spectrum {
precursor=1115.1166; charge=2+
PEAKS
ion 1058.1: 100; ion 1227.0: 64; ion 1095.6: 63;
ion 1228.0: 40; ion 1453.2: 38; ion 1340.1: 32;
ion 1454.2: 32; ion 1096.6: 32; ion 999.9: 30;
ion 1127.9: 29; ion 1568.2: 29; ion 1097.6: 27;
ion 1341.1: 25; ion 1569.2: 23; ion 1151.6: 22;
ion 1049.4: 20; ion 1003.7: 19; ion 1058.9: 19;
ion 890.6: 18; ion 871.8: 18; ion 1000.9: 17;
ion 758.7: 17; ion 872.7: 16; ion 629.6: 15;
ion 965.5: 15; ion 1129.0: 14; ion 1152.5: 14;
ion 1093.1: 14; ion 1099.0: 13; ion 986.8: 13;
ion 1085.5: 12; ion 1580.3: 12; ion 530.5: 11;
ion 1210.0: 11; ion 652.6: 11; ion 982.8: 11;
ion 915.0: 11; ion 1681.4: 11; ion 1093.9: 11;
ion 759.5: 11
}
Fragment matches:
y4	530.5
y5 +V	629.6
y6 +E	758.7
y7 +L	871.8
y8 +Q	999.9
y9 +Q	1127.9
y10 +V	1227.0
y11 +I	1340.1
y12 +L	1453.2
y13 +D	1568.2
y14 +L	1681.4
y15++ +F	915.0
y16++ +T	965.5
y18++ +GQ	1058.1
b8	890.6
b9 +I	1003.7
y8-NH3	982.8
y10-NH3	1210.0
b9-NH3	986.8
y8 isotope	1000.9
y9 isotope	1129.0
y10 isotope	1228.0
y11 isotope	1341.1
y12 isotope	1454.2
y13 isotope	1569.2
Ranking:
  DGQTFLDLIVQQLEVLNRK, probability 99%
Modified residues: none
Monoisotopic mass: 2228.2165 Da
Matched intensity: 69%
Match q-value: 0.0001
Stretches of unproven order: G2-Q3, L16-K19

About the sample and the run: Sample: Selaginella moellendorffii. Sample details: run type: fraction series; material: green tissue; extract: native protein extract, size exclusion chromatography; fraction: SEC fraction 26. Digestion was done with trypsin. What were the spectra measured on? Orbitrap Fusion Lumos. Fragments were measured at unit resolution, so match them within 0.5 m/z.